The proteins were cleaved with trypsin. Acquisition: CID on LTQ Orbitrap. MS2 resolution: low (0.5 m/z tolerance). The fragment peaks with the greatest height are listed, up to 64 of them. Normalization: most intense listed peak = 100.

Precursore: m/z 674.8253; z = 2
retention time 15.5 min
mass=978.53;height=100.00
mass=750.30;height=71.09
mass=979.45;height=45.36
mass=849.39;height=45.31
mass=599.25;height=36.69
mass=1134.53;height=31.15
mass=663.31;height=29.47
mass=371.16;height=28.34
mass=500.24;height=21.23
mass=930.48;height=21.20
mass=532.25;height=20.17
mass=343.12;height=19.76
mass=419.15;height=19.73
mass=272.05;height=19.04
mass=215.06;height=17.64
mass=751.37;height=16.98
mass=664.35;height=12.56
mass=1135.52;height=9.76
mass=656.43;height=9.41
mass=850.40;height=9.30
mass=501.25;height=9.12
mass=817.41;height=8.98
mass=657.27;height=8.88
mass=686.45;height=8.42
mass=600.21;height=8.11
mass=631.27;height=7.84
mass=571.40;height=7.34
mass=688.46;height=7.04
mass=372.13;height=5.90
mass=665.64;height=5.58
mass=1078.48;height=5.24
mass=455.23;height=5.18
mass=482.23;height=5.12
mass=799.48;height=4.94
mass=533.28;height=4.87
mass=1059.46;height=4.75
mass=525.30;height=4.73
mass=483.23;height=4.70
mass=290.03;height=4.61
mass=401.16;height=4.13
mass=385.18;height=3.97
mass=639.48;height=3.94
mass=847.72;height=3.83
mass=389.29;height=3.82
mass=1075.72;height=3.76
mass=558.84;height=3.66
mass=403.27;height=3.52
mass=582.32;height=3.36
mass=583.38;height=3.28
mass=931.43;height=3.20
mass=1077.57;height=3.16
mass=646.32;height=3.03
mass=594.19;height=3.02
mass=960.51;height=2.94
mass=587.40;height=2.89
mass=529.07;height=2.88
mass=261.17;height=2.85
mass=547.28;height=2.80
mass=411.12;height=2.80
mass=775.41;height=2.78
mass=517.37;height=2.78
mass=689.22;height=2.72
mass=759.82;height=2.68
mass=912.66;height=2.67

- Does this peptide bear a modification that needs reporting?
  No reportable modification.

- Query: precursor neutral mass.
  Taking the proton mass 1.00728 off the m/z and then multiplying by 2 gives 1347.636 Da.

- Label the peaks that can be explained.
  290.03 = y2 +DR, 419.15 = y3 +E, 532.25 = y4 +L, 663.31 = y5 +M, 750.30 = y6 +S, 849.39 = y7 +V, 978.53 = y8 +E, 1077.57 = y9 +V, 1134.53 = y10 +G, 215.06 = b2 +DV, 272.05 = b3 +G, 371.16 = b4 +V, 500.24 = b5 +E, 599.25 = b6 +V, 686.45 = b7 +S, 817.41 = b8 +M, 930.48 = b9 +L, 401.16 = y3-H2O, 646.32 = y5-NH3, 960.51 = y8-H2O, 482.23 = b5-H2O, 799.48 = b8-H2O, 343.12 = a4, 372.13 = b4 isotope, 501.25 = b5 isotope, 533.28 = y4 isotope, 600.21 = b6 isotope, 664.35 = y5 isotope, 751.37 = y6 isotope, 850.40 = y7 isotope, 931.43 = b9 isotope, 979.45 = y8 isotope, 1135.52 = y10 isotope

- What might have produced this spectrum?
  1) DVGVEVSMLEDR, 99%

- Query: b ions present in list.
  b2, b3, b4, b5, b6, b7, b8 and b9.

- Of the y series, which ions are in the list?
  y2, y3, y4, y5, y6, y7, y8, y9 and y10.

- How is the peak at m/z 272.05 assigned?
  You are looking at b3 at m/z 272.05, which corresponds to the first 3 residues (DVG), charge 1+.